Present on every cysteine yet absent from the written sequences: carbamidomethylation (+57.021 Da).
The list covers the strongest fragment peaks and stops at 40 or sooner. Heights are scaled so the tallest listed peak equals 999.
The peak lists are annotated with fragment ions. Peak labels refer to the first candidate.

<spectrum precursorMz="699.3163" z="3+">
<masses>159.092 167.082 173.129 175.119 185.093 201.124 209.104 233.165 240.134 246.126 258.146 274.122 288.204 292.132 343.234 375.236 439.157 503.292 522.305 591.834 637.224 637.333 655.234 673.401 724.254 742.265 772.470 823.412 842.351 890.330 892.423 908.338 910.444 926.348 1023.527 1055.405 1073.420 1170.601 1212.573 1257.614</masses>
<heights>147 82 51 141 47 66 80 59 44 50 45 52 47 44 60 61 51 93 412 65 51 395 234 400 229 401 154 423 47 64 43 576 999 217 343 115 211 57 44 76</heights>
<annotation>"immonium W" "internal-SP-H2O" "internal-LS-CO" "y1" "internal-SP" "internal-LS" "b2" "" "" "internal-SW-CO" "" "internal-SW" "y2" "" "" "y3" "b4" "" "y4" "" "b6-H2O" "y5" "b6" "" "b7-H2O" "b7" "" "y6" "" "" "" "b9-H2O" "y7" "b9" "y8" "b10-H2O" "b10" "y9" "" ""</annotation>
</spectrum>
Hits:
- HADDTDSPSFLSWDFSLR, near certain
Mods: none; Chemical formula: C93H130N24O32; Theoretical neutral mass: 2094.9283 Da; Precursor error: -0.6 ppm; Bond coverage: 13 of 17; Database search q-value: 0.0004; Source protein: Biotin carboxylase (SMACR_09567, A0A8S8ZG96); Protein positions: 1115-1132; Taxon: Sordaria macrospora; Neutral mass: 2094.927 Da; Cleavage: one end was not made by the enzyme

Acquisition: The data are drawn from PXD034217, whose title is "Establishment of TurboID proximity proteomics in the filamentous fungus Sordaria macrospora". The sample was taken from Sordaria macrospora. Proteins were subjected to digestion with trypsin. These spectra were measured on Q Exactive HF. Where isotope peaks gave a fragment's charge, it was converted to its singly charged m/z.